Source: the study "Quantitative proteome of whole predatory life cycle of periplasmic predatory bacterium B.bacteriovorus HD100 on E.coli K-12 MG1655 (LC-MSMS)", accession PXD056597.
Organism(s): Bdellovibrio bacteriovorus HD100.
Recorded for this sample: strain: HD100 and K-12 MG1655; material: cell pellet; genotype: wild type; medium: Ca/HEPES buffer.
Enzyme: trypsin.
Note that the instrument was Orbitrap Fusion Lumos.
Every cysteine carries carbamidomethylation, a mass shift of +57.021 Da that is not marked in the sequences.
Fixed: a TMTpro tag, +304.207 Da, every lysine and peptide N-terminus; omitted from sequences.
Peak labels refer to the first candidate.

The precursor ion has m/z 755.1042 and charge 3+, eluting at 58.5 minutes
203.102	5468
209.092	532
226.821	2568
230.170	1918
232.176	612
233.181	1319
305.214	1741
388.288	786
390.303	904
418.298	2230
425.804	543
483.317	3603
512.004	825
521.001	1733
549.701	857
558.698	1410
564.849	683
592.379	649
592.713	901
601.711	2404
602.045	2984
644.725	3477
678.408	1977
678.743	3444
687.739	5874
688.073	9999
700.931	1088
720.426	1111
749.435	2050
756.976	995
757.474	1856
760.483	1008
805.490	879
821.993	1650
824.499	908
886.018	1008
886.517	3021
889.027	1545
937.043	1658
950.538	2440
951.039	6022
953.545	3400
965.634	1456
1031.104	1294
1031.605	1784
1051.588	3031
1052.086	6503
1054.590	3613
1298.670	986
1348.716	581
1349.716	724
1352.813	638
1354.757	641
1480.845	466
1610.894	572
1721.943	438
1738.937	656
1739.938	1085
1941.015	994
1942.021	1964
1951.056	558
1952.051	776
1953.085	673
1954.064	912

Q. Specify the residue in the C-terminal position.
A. Serine, written S.

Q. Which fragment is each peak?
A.
  203.102 y_2
  1298.670 y_8
  418.298 b_1
  425.804 b_2 2+
  965.634 b_3
  483.317 b_3 2+
  564.849 b_4 2+
  1031.104 b_9 2+
  390.303 a_1
  749.435 parent-NH3 3+
  305.214 whole tag
  1031.605 b_9 2+ M+1

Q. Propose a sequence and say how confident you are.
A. IKDYKIEEEPS - 0.99